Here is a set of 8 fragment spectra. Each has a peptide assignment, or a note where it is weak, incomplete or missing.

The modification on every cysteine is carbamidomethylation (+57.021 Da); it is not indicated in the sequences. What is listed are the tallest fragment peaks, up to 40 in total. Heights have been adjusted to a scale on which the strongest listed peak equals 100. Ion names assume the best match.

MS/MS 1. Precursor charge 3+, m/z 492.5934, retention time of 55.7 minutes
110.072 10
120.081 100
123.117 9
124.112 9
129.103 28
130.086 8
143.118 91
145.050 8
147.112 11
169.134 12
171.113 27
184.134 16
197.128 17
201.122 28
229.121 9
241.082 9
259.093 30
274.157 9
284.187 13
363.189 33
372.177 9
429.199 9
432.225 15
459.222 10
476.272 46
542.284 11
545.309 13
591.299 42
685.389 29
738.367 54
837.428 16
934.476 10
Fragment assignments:
y1 +K: 147.112
y3 +SE: 363.189
y4 +I: 476.272
y5 +D: 591.299
y6 +F: 738.367
y7 +V: 837.428
y8 +P: 934.476
b2 +GL: 171.113
b4 +EE: 429.199
b5 +I: 542.284
y1-H2O: 129.103
y1-NH3: 130.086
a2: 143.118
int(PV-CO): 169.134
int(PV): 197.128
int(IS): 201.122
int(DI): 229.121
int(EE-H2O): 241.082
int(EE): 259.093
int(LEE): 372.177
int(PVFD): 459.222
Imm-F: 120.081
What it could be:
- GLEEIPVFDISEK (confident, 99%)
Error: +1.9 ppm; Bonds covered: 9 of 12; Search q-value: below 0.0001

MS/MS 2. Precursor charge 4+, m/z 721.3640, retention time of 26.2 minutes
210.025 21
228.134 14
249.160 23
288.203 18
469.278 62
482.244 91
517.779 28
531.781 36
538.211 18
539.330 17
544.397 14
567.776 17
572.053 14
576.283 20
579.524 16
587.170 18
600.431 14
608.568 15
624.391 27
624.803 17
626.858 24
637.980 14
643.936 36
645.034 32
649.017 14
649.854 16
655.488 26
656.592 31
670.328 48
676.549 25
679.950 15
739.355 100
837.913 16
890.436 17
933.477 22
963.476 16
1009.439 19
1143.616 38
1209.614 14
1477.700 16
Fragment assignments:
y4: 469.278
y14: 1477.700
y14²⁺: 739.355
b8: 963.476
b8²⁺: 482.244
b9²⁺ +V: 531.781
b10 +F: 1209.614
y12-NH3²⁺: 624.803
a2: 249.160
What it could be:
- YLIHNHANVFPVPDQGGSHTQTPPQK (tentative, 60%)
- other (tentative, 40%)

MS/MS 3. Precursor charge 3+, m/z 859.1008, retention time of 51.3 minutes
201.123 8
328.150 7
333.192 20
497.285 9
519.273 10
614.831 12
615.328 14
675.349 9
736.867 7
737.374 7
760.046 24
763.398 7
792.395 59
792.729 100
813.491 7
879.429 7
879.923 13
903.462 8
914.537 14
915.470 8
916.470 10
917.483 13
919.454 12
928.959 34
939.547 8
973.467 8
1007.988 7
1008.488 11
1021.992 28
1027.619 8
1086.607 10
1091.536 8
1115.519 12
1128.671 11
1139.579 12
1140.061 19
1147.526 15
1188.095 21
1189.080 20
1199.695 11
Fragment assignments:
y2 +WK: 333.192
y3 +W: 519.273
y9²⁺: 614.831
y11²⁺ +ED: 736.867
y14²⁺ +HID: 919.454
y18²⁺: 1139.579
y18³⁺: 760.046
y19²⁺ +P: 1188.095
y19³⁺: 792.395
b2 +TV: 201.123
y9²⁺ isotope: 615.328
y11²⁺ isotope: 737.374
y19³⁺ isotope: 792.729
What it could be:
- TVPPETLHIDEDDRPELVWWK (fairly confident, 90%)
Error: +2.0 ppm; Bonds covered: 7 of 20; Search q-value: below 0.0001

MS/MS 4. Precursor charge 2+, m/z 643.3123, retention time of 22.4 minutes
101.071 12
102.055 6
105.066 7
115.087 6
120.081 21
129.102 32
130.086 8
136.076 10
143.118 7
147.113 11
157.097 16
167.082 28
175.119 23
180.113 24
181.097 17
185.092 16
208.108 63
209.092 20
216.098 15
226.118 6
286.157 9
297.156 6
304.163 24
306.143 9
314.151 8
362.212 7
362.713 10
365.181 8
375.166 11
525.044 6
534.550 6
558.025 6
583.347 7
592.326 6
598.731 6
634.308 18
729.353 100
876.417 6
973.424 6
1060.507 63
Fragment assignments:
y1 +R: 175.119
y2 +E: 304.163
y7: 729.353
y7²⁺: 365.181
y8 +F: 876.417
y10 +PS: 1060.507
b2 +QP: 226.118
b2-H2O: 208.108
b2-NH3: 209.092
b3-NH3: 306.143
a1: 101.071
p-H2O²⁺: 634.308
int(PS-CO): 157.097
int(PS-H2O): 167.082
int(PS): 185.092
int(PGAA): 297.156
Imm-E: 102.055
Imm-F: 120.081
What it could be:
- QPPSFPGAAEER (fairly confident, 90%)
Error: +0.1 ppm; Bonds covered: 5 of 11; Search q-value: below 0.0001

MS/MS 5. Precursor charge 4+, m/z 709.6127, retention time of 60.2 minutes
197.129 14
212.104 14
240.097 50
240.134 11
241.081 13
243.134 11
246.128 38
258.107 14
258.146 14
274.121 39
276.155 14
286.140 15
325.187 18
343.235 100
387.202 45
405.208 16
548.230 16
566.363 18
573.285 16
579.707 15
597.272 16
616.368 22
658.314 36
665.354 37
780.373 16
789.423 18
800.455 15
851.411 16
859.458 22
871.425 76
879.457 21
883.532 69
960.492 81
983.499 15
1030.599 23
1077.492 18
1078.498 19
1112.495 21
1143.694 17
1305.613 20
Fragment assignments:
y3 +PVK: 343.235
y6 +SSV: 616.368
y8 +DQ: 859.458
y9 +T: 960.492
b3 +LGD: 286.140
b12: 1305.613
a3: 258.146
int(PVQ): 325.187
What it could be:
- LGDFDVSYASHIPVQFVTDQSSVPVK (fairly confident, 90%)
Error: +3.2 ppm; Bonds covered: 6 of 25; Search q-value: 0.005

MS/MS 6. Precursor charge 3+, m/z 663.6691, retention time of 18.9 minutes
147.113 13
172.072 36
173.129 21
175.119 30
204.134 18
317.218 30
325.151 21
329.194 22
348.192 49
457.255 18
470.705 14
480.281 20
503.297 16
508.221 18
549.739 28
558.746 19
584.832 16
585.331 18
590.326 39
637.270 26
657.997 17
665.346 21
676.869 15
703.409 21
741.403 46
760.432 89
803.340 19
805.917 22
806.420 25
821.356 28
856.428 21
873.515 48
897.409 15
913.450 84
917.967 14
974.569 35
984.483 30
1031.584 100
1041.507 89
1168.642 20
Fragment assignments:
y1 +R: 175.119
y5: 503.297
y6 +S: 590.326
y7 +L: 703.409
y8 +G: 760.432
y9 +L: 873.515
y10 +T: 974.569
y11 +G: 1031.584
y12 +H: 1168.642
y12²⁺: 584.832
y14²⁺ +PS: 676.869
y17²⁺ +SGN: 805.917
y19²⁺ +SH: 917.967
b7: 637.270
b9 +PS: 821.356
b11²⁺ +HG: 508.221
b12²⁺ +T: 558.746
b9-H2O: 803.340
b10-H2O²⁺: 470.705
b12-H2O²⁺: 549.739
p-NH3³⁺: 657.997
int(GN): 172.072
y12²⁺ isotope: 585.331
y17²⁺ isotope: 806.420
What it could be:
- GPSHSGNPSHGTLGLSGTLGR (confident, 99%)
Error: +1.5 ppm; Bonds covered: 12 of 20; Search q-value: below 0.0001

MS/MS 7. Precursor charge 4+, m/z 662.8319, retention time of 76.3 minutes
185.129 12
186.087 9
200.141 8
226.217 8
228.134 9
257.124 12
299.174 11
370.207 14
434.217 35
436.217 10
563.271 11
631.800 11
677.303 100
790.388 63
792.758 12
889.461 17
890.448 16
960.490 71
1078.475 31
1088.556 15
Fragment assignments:
y3 +VCR: 434.217
y4 +E: 563.271
y5 +N: 677.303
y6 +I: 790.388
y7 +V: 889.461
y8 +A: 960.490
y9 +Q: 1088.556
b2 +IA: 185.129
b10: 1078.475
int(AN): 186.087
int(NL-CO): 200.141
int(NL): 228.134
int(AAN): 257.124
int(ANL): 299.174
int(IAAN): 370.207
What it could be:
- IATLDM[Oxidation]SSDQIAANLQAVINEVCR (fairly confident, 90%)
Error: +1.5 ppm; Bonds covered: 9 of 23; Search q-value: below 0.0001

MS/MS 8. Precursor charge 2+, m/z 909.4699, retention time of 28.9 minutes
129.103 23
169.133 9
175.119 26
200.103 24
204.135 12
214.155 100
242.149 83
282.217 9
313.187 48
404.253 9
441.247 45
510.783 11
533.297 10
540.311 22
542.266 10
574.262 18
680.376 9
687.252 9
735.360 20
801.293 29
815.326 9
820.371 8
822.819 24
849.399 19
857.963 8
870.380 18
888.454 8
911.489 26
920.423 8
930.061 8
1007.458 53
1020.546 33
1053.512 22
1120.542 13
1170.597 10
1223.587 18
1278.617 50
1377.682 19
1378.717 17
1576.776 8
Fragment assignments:
y1 +R: 175.119
y8: 1007.458
y11 +IEK: 1377.682
y13 +AQ: 1576.776
b3 +ALG: 242.149
b4 +A: 313.187
b5 +Q: 441.247
a3: 214.155
int(AQ): 200.103
What it could be:
- ALGAQIEKTTNREACR (fairly confident, 90%)
Error: +2.1 ppm; Bonds covered: 5 of 15; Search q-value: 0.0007

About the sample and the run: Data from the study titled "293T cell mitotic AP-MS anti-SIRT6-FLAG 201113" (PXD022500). Species: Homo sapiens. Conditions of this sample: strain: HEK293T; material: cells; treatment: paclitaxel (mitotic arrest); time: mitosis; medium: DMEM with 10% fetal bovine serum; extract: anti-FLAG immunoprecipitation, in-gel digest. The peptides come from proteins digested with trypsin. For these measurements the instrument was Q Exactive HF and fragmentation was done by HCD.